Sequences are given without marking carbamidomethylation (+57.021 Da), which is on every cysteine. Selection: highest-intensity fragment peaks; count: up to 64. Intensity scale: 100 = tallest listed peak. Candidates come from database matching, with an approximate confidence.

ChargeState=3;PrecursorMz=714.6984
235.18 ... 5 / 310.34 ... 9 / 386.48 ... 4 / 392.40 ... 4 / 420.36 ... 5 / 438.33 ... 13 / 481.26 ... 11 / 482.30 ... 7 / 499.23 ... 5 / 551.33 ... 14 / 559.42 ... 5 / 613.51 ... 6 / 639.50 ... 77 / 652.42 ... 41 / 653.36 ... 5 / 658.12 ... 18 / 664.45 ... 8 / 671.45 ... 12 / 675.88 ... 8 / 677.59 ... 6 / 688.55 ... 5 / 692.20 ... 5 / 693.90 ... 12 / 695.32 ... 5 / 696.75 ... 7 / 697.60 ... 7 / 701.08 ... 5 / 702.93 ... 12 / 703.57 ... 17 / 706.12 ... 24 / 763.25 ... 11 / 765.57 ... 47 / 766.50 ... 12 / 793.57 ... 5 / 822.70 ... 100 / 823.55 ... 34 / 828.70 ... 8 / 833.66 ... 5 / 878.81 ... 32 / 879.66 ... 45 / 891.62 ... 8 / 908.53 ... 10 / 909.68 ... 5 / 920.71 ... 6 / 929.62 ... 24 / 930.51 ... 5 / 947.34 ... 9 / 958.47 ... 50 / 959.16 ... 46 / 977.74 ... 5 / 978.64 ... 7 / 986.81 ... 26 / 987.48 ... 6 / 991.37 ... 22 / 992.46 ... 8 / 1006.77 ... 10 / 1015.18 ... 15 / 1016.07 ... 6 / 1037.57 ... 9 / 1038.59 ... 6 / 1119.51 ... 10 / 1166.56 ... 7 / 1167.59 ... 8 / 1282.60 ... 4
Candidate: LGNTINPQWAFNQVHGFAK
Confidence: near certain
Cleavages seen: 7 of 18
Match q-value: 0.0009
Observed mass: 2141.073 Da
Order taken from the database: P7-V14, H15-K19
Annotated peaks:
235.18 ... 5 [?] / 310.34 ... 9 [?] / 386.48 ... 4 [?] / 392.40 ... 4 [?] / 420.36 ... 5 [?] / 438.33 ... 13 [?] / 481.26 ... 11 [b5-H2O] / 482.30 ... 7 [?] / 499.23 ... 5 [b5] / 551.33 ... 14 [?] / 559.42 ... 5 [y5] / 613.51 ... 6 [?] / 639.50 ... 77 [?] / 652.42 ... 41 [?] / 653.36 ... 5 [?] / 658.12 ... 18 [y17+++ or y6] / 664.45 ... 8 [?] / 671.45 ... 12 [?] / 675.88 ... 8 [?] / 677.59 ... 6 [?] / 688.55 ... 5 [?] / 692.20 ... 5 [?] / 693.90 ... 12 [?] / 695.32 ... 5 [?] / 696.75 ... 7 [?] / 697.60 ... 7 [?] / 701.08 ... 5 [?] / 702.93 ... 12 [?] / 703.57 ... 17 [?] / 706.12 ... 24 [?] / 763.25 ... 11 [?] / 765.57 ... 47 [y13++] / 766.50 ... 12 [?] / 793.57 ... 5 [?] / 822.70 ... 100 [y14++] / 823.55 ... 34 [?] / 828.70 ... 8 [?] / 833.66 ... 5 [?] / 878.81 ... 32 [y15++] / 879.66 ... 45 [?] / 891.62 ... 8 [?] / 908.53 ... 10 [?] / 909.68 ... 5 [?] / 920.71 ... 6 [?] / 929.62 ... 24 [y16++] / 930.51 ... 5 [?] / 947.34 ... 9 [?] / 958.47 ... 50 [?] / 959.16 ... 46 [?] / 977.74 ... 5 [?] / 978.64 ... 7 [?] / 986.81 ... 26 [y17++] / 987.48 ... 6 [?] / 991.37 ... 22 [?] / 992.46 ... 8 [?] / 1006.77 ... 10 [?] / 1015.18 ... 15 [y18++] / 1016.07 ... 6 [?] / 1037.57 ... 9 [?] / 1038.59 ... 6 [?] / 1119.51 ... 10 [?] / 1166.56 ... 7 [?] / 1167.59 ... 8 [?] / 1282.60 ... 4 [?]

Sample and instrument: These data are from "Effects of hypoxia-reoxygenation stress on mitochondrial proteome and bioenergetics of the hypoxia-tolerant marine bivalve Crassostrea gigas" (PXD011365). Species sampled: Magallana gigas. The sample: material: gill mitochondria; extract: phosphoprotein-enriched mitochondrial proteins. The digestion used trypsin. MS2 resolution: low (0.5 m/z tolerance).